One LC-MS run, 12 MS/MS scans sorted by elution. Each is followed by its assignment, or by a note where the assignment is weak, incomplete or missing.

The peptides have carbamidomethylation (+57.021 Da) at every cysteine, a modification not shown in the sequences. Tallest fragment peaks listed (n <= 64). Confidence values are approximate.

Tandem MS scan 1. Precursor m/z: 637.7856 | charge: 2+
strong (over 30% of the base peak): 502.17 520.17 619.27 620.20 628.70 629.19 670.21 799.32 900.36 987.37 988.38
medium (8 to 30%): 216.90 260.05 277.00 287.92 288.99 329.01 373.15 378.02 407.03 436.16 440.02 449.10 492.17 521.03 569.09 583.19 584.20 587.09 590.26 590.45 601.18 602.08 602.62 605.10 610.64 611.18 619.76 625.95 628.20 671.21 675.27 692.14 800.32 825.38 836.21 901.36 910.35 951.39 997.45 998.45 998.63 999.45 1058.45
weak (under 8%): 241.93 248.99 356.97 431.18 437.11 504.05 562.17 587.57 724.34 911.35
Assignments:
y3 +FNR: 436.16
y4 +F: 583.19
y5 +S: 670.21
y6 +E: 799.32
y7 +T: 900.36
y8 +S: 987.37
y9 +A: 1058.45
b2 +TN[Deamidated]: 216.90
b3 +A: 287.92
b6 +STE: 605.10
b7 +S: 692.14
b4-H2O: 356.97
b7-NH3: 675.27
a3: 260.05
b6-H2O or y10(2+): 587.09
precursor-H2O(2+): 628.70
y3 isotope: 437.11
y4 isotope: 584.20
y5 isotope: 671.21
y6 isotope: 800.32
y7 isotope: 901.36
y8 isotope: 988.38
Sequence: TN[Deamidated]ASTESFFNR 98%
Modified residues: deamidation on N2

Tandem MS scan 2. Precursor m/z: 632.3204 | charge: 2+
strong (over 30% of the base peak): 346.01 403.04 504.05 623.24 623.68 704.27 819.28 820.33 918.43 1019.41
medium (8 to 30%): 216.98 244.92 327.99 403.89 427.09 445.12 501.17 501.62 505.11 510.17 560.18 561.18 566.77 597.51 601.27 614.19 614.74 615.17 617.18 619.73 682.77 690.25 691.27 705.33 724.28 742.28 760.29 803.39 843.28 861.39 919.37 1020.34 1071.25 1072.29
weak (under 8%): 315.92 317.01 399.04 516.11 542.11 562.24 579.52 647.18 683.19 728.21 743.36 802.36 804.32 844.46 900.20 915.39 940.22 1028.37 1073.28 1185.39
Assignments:
y4: 403.04
y5 +T: 504.05
y6 +I: 617.18
y7 +S: 704.27
y8 +D: 819.28
y9 +V: 918.43
y10 +T: 1019.41
y10(2+): 510.17
y11(2+) +L: 566.77
b2 +ML: 244.92
b4 +TV: 445.12
b5 +D: 560.18
b6 +S: 647.18
b7 +I: 760.29
b8 +T: 861.39
y8-NH3: 802.36
b4-H2O: 427.09
b5-H2O: 542.11
b7-H2O: 742.28
b8-H2O: 843.28
b11-NH3: 1072.29
a2: 216.98
b3-H2O or y3-H2O: 327.99
y3 or b3: 346.01
precursor-H2O(2+): 623.24
y4 isotope: 403.89
y5 isotope: 505.11
y7 isotope: 705.33
b7-H2O isotope: 743.36
y8 isotope: 820.33
b8-H2O isotope: 844.46
y9 isotope: 919.37
y10 isotope: 1020.34
b11-NH3 isotope: 1073.28
Sequence: MLTVDSITGGNR 99%
Modified residues: none

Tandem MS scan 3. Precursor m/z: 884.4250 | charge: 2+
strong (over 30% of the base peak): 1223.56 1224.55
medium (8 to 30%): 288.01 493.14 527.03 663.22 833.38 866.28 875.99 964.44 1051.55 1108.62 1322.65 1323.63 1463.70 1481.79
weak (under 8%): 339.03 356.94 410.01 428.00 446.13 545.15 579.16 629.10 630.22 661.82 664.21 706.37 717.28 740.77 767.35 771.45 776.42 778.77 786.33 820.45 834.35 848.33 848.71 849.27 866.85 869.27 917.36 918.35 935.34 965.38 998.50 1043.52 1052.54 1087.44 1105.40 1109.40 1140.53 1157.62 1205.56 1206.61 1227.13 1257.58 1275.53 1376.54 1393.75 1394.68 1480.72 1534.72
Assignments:
y5: 493.14
y7 +GI: 663.22
y8 +L: 776.42
y9 +G: 833.38
y10 +M: 964.44
y11 +S: 1051.55
y12 +G: 1108.62
y13 +N[Deamidated]: 1223.56
y14 +V: 1322.65
y14(2+): 661.82
y15 +A: 1393.75
y16 +S: 1480.72
y16(2+): 740.77
b3 +SEA: 288.01
b5 +SA: 446.13
b6 +V: 545.15
b8 +N[Deamidated]G: 717.28
b10 +SM: 935.34
b12 +GL: 1105.40
b14 +GI: 1275.53
b15 +T: 1376.54
b16 +S: 1463.70
y13-H2O: 1205.56
b6-H2O: 527.03
b9-H2O: 786.33
b10-H2O: 917.36
b12-H2O: 1087.44
b14-H2O: 1257.58
y7 isotope: 664.21
y9 isotope: 834.35
y10 isotope: 965.38
y11 isotope: 1052.54
y13-H2O isotope: 1206.61
y13 isotope: 1224.55
y14 isotope: 1323.63
Sequence: SEASAVN[Deamidated]GSMGLGITSASK 98%
Modified residues: deamidation on N7

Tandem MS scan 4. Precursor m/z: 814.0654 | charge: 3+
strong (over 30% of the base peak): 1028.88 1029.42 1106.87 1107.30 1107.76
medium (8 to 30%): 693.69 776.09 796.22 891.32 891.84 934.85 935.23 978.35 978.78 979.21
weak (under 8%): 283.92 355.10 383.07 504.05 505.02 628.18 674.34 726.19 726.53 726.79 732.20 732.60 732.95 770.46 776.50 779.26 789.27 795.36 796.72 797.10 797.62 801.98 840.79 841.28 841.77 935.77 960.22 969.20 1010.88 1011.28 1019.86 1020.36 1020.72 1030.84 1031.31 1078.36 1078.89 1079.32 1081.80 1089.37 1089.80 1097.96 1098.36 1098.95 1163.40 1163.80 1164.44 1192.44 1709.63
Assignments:
y8: 1031.31
y15(2+): 891.32
y16(2+) +S: 935.23
y17(2+) +S: 978.35
y18(2+) +T: 1029.42
y20(2+) +GV: 1107.30
y21(2+) +L: 1163.80
y21(3+): 776.09
b4: 383.07
b20(2+): 1081.80
y13-H2O(2+): 796.22
Sequence: ILGVTSSTAQESYANHLYPEMK via the M+1 peak 95%
Modified residues: none

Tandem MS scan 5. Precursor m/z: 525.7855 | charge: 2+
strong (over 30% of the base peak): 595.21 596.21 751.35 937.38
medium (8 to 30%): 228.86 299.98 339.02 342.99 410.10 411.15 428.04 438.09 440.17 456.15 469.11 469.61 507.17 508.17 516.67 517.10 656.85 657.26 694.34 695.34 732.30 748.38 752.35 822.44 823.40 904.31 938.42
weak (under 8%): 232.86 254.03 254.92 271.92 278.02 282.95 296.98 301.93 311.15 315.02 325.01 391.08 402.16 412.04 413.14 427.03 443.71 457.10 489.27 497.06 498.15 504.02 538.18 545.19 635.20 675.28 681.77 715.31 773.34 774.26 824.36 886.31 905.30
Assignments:
y2 +MK: 278.02
y3 +L: 391.08
y4 +F: 538.18
y5 +G: 595.21
y6 +V: 694.34
y7 +G: 751.35
y8 +A: 822.44
y9 +N[Deamidated]: 937.38
y9(2+): 469.11
b3 +LN[Deamidated]A: 299.98
b5 +GV: 456.15
b8 +GFL: 773.34
b9 +M: 904.31
b3-NH3: 282.95
b4-H2O: 339.02
b5-H2O: 438.09
b9-H2O: 886.31
precursor-H2O(2+): 516.67
b5 isotope: 457.10
y5 isotope: 596.21
y6 isotope: 695.34
y7 isotope: 752.35
b9 isotope: 905.30
y9 isotope: 938.42
Sequence: LN[Deamidated]AGVGFLMK 98%
Modified residues: deamidation on N2

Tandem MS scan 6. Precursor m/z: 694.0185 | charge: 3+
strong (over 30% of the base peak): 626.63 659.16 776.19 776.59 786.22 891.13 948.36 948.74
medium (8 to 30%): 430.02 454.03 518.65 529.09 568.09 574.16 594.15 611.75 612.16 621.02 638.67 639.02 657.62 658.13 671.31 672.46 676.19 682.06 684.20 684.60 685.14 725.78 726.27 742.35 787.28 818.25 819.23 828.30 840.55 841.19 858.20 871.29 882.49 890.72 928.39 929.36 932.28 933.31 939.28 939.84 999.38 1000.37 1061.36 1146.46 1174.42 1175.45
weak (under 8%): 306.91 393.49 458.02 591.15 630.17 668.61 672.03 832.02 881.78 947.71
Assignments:
y5: 574.16
y7 +PN[Deamidated]: 786.22
y10(2+) +WHL: 611.75
y11(2+) +L: 668.61
y12(2+) +D: 726.27
y13(2+) +T: 776.19
y15(2+) +TQ: 891.13
y16(2+) +D: 948.36
b5: 529.09
b6 +T: 630.17
b10(2+): 591.15
y6-H2O: 671.31
b11-H2O(2+): 639.02
y14(2+) or b8-H2O: 840.55
y7 isotope: 787.28
Sequence: ALDTQTDLWHLPN[Deamidated]GQTLR 98%
Modified residues: deamidation on N13

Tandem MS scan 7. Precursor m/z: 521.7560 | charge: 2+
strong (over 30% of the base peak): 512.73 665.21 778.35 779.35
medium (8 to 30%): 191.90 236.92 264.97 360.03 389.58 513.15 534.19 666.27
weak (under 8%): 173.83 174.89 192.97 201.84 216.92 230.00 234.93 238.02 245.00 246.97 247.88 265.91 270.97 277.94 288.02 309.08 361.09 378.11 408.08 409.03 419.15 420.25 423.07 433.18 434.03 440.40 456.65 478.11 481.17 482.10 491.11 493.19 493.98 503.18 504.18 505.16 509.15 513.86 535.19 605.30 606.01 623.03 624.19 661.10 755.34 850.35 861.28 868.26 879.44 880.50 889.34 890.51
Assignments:
y1 +R: 174.89
y2 +L: 288.02
y3 +M: 419.15
y4 +D: 534.19
y5 +M: 665.21
y6 +L: 778.35
y6(2+): 389.58
y7 +T: 879.44
b2 +YT: 264.97
b3 +L: 378.11
b4 +M: 509.15
b5 +D: 624.19
b2-H2O: 246.97
b3-H2O: 360.03
b4-H2O: 491.11
a2: 236.92
a4: 481.17
precursor-H2O(2+): 512.73
y3 isotope: 420.25
y4 isotope: 535.19
y5 isotope: 666.27
y6 isotope: 779.35
y7 isotope: 880.50
Sequence: YTLMDMLR 99%
Modified residues: none

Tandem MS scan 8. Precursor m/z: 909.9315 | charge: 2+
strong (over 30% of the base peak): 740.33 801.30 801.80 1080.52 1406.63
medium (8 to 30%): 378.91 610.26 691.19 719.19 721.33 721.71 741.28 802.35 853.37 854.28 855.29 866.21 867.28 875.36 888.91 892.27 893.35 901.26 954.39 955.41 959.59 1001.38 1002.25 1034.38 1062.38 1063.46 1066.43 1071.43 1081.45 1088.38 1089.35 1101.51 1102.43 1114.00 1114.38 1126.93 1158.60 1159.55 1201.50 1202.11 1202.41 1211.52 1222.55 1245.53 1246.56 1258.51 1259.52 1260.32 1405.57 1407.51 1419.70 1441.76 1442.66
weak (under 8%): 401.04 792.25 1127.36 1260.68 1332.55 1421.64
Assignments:
y6: 691.19
y8 +FY: 1001.38
y9 +S: 1088.38
y10 +L: 1201.50
y11 +G: 1258.51
y12 +F: 1405.57
y9-NH3: 1071.43
precursor-H2O(2+): 901.26
Sequence: TGVGVFGLSFYENN[Deamidated]ADK 45%; TGVGVFGLSFYEN[Deamidated]NADK 40%
The peaks do not settle the modification site.

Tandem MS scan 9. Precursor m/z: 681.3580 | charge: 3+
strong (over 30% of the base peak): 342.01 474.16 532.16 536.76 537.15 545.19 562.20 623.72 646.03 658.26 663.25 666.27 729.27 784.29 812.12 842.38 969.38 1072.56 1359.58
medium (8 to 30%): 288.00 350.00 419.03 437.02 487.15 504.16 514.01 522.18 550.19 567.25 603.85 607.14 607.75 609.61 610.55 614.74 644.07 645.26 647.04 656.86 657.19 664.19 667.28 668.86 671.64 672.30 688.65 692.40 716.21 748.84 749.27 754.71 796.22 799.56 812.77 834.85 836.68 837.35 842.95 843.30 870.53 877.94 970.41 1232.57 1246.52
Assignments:
y5: 487.15
y17(2+): 877.94
b3 +N[Deamidated]DG: 288.00
b11(2+): 567.25
b12 +L: 1246.52
b12(2+): 623.72
b13 +I: 1359.58
b14(2+) +P: 729.27
b16(2+) +VL: 834.85
b17(2+) +A: 870.53
Sequence: N[Deamidated]DGLDKPGYGDLIPVLAAGR 70%

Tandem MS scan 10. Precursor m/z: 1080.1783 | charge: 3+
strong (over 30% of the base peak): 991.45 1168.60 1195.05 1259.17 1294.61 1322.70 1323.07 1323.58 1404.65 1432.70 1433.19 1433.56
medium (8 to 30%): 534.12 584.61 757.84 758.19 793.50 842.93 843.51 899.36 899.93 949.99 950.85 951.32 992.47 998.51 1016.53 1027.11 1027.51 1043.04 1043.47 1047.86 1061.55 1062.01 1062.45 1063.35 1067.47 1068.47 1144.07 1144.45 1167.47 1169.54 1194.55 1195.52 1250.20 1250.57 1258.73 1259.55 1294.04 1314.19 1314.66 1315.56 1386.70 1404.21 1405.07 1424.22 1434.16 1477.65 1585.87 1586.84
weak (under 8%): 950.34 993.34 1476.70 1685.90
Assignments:
y8: 1067.47
y9 +T: 1168.60
y10 +F: 1315.56
y11 +A: 1386.70
y13(2+) +GA: 757.84
y15(2+) +GL: 842.93
y16(2+) +L: 899.36
y17(2+) +T: 949.99
y18(2+) +W: 1043.47
y20(2+) +DS: 1144.45
y21(2+) +T: 1195.05
y22(2+) +Q: 1258.73
y23(2+) +A: 1294.61
y24(2+) +G: 1323.07
y25(2+) +Y: 1404.65
y26(2+) +G: 1432.70
y27(3+) +Q: 998.51
b10: 951.32
y8 isotope: 1068.47
y9 isotope: 1169.54
Sequence: GTSQGYGAQTDSWTLGLGAAFTPTEHIEWR via the M+1 peak 85%
Modified residues: none

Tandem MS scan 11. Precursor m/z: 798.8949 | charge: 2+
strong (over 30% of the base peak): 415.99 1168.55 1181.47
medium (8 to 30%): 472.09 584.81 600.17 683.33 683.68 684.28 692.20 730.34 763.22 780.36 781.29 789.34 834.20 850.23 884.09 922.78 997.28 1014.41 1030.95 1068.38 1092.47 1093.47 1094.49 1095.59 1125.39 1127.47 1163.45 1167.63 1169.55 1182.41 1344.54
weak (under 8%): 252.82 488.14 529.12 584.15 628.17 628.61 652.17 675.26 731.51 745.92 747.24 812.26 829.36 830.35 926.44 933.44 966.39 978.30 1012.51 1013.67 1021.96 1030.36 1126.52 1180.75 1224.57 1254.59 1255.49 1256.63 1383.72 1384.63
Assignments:
y3 +YPH: 415.99
y4 +L: 529.12
y5 +A: 600.17
y6 +Y: 763.22
y7 +S: 850.23
y8 +Q: 978.30
y9 +F: 1125.39
y10 +V: 1224.57
b5: 472.09
b7 +FQ: 747.24
b8 +S: 834.20
b9 +Y: 997.28
b10 +A: 1068.38
b11 +L: 1181.47
b12 +Y: 1344.54
b11-H2O: 1163.45
y9 isotope: 1126.52
b11 isotope: 1182.41
Sequence: GLAMVFQSYALYPH 75%; GIAMVFQSYALYPH 20%
The I/L forms fit the peaks equally well.

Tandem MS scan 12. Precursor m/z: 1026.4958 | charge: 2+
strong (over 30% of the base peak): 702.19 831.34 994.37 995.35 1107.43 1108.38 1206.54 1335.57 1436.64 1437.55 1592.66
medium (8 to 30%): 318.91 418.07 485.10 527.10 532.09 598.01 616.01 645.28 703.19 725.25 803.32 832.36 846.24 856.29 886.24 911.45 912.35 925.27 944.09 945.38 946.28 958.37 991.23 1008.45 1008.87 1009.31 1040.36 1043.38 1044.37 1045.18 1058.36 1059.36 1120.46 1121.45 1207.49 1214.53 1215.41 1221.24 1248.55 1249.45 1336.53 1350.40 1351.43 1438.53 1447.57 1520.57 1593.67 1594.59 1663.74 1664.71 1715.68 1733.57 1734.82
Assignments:
y3 +GDK: 318.91
y4 +V: 418.07
y5 +N: 532.09
y6 +I: 645.28
y7 +G: 702.19
y8 +E: 831.34
y9 +Y: 994.37
y10 +I: 1107.43
y11 +V: 1206.54
y12 +E: 1335.57
y13 +T: 1436.64
y15 +GV: 1592.66
y16 +A: 1663.74
y17 +A: 1734.82
y18(2+) +N[Deamidated]: 925.27
b7: 616.01
b9 +TE: 846.24
b10 +V: 945.38
b11 +I: 1058.36
b13 +YE: 1350.40
b15 +GI: 1520.57
b11-H2O: 1040.36
b17-H2O: 1715.68
y7 isotope: 703.19
b10 isotope: 946.28
y9 isotope: 995.35
b11 isotope: 1059.36
y10 isotope: 1108.38
y11 isotope: 1207.49
y12 isotope: 1336.53
b13 isotope: 1351.43
y13 isotope: 1437.55
y15 isotope: 1593.67
Sequence: AMN[Deamidated]AAGVTEVIYEGINVGDK 95%
Modified residues: deamidation on N3

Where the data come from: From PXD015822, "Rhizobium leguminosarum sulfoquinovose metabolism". Sample organism: Rhizobium cf. leguminosarum. The sample: material: whole cell lysate; treatment: sulfoquinovose. Digested with trypsin. Peptides were fragmented with CID and the spectra were recorded on LTQ Orbitrap Elite. The fragment scans are low resolution (about ±0.5 m/z).